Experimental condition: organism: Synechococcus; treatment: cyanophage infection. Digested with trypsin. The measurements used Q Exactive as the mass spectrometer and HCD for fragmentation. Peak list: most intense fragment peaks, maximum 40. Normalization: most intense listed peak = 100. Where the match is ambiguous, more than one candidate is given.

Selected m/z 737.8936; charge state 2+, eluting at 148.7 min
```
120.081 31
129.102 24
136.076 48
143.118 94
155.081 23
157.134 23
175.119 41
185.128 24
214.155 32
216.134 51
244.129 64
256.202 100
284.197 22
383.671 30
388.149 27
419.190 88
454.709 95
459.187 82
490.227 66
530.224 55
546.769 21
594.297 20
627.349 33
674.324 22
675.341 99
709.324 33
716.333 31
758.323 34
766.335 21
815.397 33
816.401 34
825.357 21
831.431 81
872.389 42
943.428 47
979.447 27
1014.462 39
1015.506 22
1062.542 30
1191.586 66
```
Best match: (cam)-LLESDADLTTALR, 35% / other, 65%
Fragment matches:
256.20 a2
143.12 a1
1191.59 y11
175.12 y1
1062.54 y10
284.20 b2